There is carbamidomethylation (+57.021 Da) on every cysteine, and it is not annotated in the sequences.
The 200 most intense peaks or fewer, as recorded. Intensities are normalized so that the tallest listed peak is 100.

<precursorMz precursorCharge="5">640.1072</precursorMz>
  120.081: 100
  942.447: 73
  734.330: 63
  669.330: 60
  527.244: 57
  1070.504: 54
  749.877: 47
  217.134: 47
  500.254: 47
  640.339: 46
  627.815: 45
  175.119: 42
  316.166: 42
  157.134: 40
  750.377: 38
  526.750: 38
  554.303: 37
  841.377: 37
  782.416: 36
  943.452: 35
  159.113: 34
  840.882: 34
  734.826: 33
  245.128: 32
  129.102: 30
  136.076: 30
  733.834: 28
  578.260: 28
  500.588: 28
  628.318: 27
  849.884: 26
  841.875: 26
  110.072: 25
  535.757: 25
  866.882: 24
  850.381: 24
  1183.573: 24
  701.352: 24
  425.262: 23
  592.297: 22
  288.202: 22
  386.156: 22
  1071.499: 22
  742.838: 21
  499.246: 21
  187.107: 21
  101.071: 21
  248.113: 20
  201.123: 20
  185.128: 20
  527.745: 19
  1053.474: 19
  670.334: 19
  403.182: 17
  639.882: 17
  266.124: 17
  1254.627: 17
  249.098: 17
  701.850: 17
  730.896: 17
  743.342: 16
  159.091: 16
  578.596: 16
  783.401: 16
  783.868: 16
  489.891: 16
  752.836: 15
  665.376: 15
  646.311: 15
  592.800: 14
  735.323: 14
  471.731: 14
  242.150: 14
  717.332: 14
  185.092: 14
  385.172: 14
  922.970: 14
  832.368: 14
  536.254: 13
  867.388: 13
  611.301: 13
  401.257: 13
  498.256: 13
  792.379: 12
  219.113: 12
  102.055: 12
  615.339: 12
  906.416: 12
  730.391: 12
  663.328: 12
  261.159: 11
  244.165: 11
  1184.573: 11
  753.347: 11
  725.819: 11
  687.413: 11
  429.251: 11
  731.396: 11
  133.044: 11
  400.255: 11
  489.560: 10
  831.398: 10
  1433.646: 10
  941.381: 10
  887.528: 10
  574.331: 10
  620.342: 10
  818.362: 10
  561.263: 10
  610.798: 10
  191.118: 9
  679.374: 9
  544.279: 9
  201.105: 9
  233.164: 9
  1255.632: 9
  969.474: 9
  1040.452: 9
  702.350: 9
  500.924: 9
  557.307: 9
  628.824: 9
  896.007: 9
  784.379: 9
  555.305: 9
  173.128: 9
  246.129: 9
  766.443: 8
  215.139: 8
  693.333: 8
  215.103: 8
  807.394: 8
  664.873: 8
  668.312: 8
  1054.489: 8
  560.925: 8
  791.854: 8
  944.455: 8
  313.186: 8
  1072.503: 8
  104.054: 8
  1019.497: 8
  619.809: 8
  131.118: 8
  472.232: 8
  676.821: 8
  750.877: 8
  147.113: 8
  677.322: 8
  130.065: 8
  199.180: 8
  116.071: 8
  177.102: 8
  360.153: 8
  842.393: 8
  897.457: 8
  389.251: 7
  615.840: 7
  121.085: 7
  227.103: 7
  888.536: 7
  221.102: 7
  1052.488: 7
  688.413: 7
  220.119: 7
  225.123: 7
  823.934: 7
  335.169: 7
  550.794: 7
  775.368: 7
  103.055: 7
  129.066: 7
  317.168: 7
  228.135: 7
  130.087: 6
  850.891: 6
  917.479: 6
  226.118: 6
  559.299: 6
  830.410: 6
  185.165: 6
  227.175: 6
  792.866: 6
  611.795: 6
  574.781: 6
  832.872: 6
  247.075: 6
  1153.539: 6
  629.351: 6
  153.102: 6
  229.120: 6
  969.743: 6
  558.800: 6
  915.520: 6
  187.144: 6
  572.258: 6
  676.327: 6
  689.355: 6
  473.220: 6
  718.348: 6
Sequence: QHHLFANKFDMDVDPFAIQCLDEHLR (confident, 99%)
Modified residues: only the fixed ones | Calculated monoisotopic mass: 3195.5019 Da | Bonds covered: 17 of 25 | Protein: Beta-1,3-galactosyl-O-glycosyl-glycoprotein beta-1,6-N-acetylglucosaminyltransferase (Gcnt1, Q09324) | Location: 394-419 | Taxon: Mus musculus
Labelled peaks:
175.119 → y1 +R
288.202 → y2 +L
425.262 → y3 +H
554.303 → y4 +E
669.330 → y5 +D
335.169 → y5^2
782.416 → y6 +L
942.447 → y7 +C
471.731 → y7^2
1070.504 → y8 +Q
535.757 → y8^2
592.297 → y9^2 +I
1254.627 → y10 +A
627.815 → y10^2
701.352 → y11^2 +F
749.877 → y12^2 +P
500.254 → y12^3
807.394 → y13^2 +D
266.124 → b2 +QH
403.182 → b3 +H
619.809 → b10^2
742.838 → b12^2 +MD
792.379 → b13^2 +V
849.884 → b14^2 +D
1052.488 → y8-H2O
1053.474 → y8-NH3
526.750 → y8-H2O^2
527.244 → y8-NH3^2
248.113 → b2-H2O
249.098 → b2-NH3
385.172 → b3-H2O
386.156 → b3-NH3
498.256 → b4-H2O
499.246 → b4-NH3
646.311 → b5-NH3
830.410 → b7-H2O
610.798 → b10-H2O^2
676.327 → b11-H2O^2
733.834 → b12-H2O^2
734.330 → b12-NH3^2
783.868 → b13-NH3^2
840.882 → b14-H2O^2
101.071 → a1
157.134 → int AI-CO
185.128 → int AI
187.107 → int DV-CO
191.118 → int FA-CO
215.103 → int DV
217.134 → int PF-CO
219.113 → int FA
233.164 → int LF-CO
242.150 → int IQ
245.128 → int PF
247.075 → int DM
261.159 → int LF
313.186 → int AIQ
316.166 → int PFA
360.153 → int DPF
429.251 → int PFAI
473.220 → int AIQC
557.307 → int PFAIQ
102.055 → E immonium
104.054 → M immonium
110.072 → H immonium
120.081 → F immonium
133.044 → C(cam) immonium
121.085 → F immonium+i
246.129 → int PF+i
317.168 → int PFA+i
472.232 → y7^2+i
500.588 → y12^3+i
500.924 → y12^3+2i
527.745 → y8-NH3^2+i
536.254 → y8^2+i
555.305 → y4+i
592.800 → y9^2+i
611.301 → b10-H2O^2+i
628.318 → y10^2+i
628.824 → y10^2+2i
670.334 → y5+i
701.850 → y11^2+i
702.350 → y11^2+2i
734.826 → b12-NH3^2+i
735.323 → b12-NH3^2+2i
743.342 → b12^2+i
750.377 → y12^2+i
750.877 → y12^2+2i
841.377 → b14-H2O^2+i
841.875 → b14-H2O^2+2i
850.381 → b14^2+i
943.452 → y7+i
944.455 → y7+2i
1071.499 → y8+i
1072.503 → y8+2i
1255.632 → y10+i

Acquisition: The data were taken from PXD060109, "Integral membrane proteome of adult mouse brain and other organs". Sample organism: Mus musculus. The sample: genotype: wild type; material: kidney; extract: integral membrane fraction (carbonate-extracted); time: adult. Protease: trypsin.